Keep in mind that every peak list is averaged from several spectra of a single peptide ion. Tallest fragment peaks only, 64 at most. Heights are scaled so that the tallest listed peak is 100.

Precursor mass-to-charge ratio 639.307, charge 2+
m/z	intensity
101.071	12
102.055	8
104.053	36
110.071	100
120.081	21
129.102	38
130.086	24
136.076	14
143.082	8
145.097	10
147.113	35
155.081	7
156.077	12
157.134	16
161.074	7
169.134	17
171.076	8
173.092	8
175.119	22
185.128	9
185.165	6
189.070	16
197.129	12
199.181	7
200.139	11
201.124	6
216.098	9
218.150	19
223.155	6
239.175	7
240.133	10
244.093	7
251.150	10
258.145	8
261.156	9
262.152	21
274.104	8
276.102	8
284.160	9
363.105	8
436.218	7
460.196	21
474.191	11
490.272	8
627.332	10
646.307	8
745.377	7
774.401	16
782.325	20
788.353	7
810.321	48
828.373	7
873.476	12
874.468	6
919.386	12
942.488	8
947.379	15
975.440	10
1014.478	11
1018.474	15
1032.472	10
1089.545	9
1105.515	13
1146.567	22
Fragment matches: 110.07 -> immonium H, 104.05 -> immonium M, 1146.57 -> y10, 120.08 -> immonium F, 774.40 -> y6, 189.07 -> b2, 873.48 -> y7, 627.33 -> y5, 240.13 -> y2, 1089.55 -> y9, 490.27 -> y4, 276.10 -> b3, 102.06 -> immonium E, 274.10 -> internal-GSE, 161.07 -> a2, 874.47 -> y7 M+1
Top hit: MGSEVFHHLAK + a sodium ion in place of a proton (+21.982 Da) (site open)
Certainty: secure

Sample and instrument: The sample material stems from Escherichia coli. Peptides were fragmented with HCD.